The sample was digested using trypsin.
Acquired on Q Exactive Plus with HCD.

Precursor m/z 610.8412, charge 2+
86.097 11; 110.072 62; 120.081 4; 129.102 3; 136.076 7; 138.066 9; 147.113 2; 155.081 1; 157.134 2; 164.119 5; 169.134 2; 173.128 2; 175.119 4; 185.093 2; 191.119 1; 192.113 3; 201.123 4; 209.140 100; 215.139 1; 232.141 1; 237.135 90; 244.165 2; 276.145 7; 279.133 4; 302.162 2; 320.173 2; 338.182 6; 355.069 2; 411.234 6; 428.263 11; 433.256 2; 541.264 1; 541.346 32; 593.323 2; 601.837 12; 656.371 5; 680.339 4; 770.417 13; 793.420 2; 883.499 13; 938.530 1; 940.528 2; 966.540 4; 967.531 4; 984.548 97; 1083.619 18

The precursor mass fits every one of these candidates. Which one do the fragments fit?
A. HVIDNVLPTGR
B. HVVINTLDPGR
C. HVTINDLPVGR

C
Matching b and y ions: 5 for A, 5 for B and 13 for C.

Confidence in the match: 99%
Peak labels: 175.119 [y_1] | 232.141 [y_2] | 428.263 [y_4] | 541.346 [y_5] | 656.371 [y_6] | 770.417 [y_7] | 883.499 [y_8] | 984.548 [y_9] | 1083.619 [y_10] | 237.135 [b_2] | 338.182 [b_3] | 680.339 [b_6] | 793.420 [b_7] | 411.234 [y_4-NH3] | 966.540 [y_9-H2O] | 967.531 [y_9-NH3] | 320.173 [b_3-H2O] | 433.256 [b_4-H2O] | 209.140 [a_2] | 601.837 [prec-H2O++] | 173.128 [int. VT-CO] | 201.123 [int. VT] | 215.139 [int. TI] | 86.097 [imm(L/I)] | 110.072 [imm(H)]